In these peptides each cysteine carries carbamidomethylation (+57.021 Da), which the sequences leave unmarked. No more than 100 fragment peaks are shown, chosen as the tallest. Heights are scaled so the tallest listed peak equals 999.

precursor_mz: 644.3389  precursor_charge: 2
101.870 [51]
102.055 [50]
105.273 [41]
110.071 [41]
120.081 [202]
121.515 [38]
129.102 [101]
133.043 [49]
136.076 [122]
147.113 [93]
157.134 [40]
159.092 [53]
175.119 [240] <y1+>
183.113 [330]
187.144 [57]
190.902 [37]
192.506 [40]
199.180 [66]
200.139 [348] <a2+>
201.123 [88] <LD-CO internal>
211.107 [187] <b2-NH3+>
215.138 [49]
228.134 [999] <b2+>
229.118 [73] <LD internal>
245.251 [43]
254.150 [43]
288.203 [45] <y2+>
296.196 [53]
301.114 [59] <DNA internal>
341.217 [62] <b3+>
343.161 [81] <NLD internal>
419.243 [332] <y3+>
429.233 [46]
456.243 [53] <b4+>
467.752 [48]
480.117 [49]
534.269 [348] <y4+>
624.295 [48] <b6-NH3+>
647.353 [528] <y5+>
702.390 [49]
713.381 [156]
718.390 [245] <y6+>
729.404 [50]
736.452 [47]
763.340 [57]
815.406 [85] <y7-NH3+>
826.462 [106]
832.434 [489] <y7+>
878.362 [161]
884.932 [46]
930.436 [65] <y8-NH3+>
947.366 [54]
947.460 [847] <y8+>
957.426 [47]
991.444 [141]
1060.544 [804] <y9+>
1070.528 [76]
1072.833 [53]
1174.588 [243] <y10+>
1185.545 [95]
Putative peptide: INLDNAIDMIR
Certainty: 99%
Modified residues: none
Elemental formula: C54H94N16O18S
Mass error: -1.6 ppm
Intensity explained: 69%
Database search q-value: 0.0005
Taxon: Homo sapiens
Neutral mass: 1286.663 Da

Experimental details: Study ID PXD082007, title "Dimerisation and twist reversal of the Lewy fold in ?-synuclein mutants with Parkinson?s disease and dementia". The sample originates from Homo sapiens. The sample: material: brain; extract: sarkosyl-insoluble fraction; clinical group: Parkinson's disease; method: label-free LC-MS/MS, Q Exactive Plus. Protein cleavage by trypsin. Fragmentation: HCD.